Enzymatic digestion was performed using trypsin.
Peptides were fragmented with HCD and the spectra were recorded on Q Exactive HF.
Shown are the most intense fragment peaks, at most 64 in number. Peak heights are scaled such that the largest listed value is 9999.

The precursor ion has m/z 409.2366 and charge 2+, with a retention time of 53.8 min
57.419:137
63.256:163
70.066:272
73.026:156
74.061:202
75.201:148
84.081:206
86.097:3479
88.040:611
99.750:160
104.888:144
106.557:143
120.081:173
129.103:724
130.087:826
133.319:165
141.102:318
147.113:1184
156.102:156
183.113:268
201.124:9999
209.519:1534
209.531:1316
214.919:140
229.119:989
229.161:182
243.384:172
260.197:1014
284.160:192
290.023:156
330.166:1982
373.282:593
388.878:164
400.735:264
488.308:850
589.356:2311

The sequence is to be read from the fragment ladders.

With a charge of 2+, the precursor at m/z 409.2366 amounts to 816.459 Da as a neutral molecule.

y ladder (C-terminus first), start = water + proton (19.018):
y1 147.113: +128.095 = K
y2 260.197: +113.084 = L/I
y3 373.282: +113.085 = L/I
y4 488.308: +115.026 = D
y5 589.356: +101.048 = T
The whole peptide (MH+) lies 228.11 above the last y ion, matching a gap that fits D + L/I, or E + V, or M + P (order open)

From a start of one proton (1.007), the b ions read from the N-terminal end:
b2 229.119: +228.112 = a gap that fits D + L/I, or E + V, or M + P (order open)
b3 330.166: +101.047 = T

Partial sequence: <228.112>TDLLK. L is written for L/I.

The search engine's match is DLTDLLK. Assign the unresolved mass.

228.112 = DL (calculated 228.111)
Total: 816.459 Da calculated, 816.459 Da from the precursor.

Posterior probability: 99%
Fragment annotation:
201.124  a2
86.097  L/I immonium
589.356  y5
330.166  b3
147.113  y1
260.197  y2
229.119  b2
488.308  y4
130.087  y1-NH3
129.103  y1-H2O
88.040  a1
373.282  y3
84.081  K-NH3 immonium
74.061  T immonium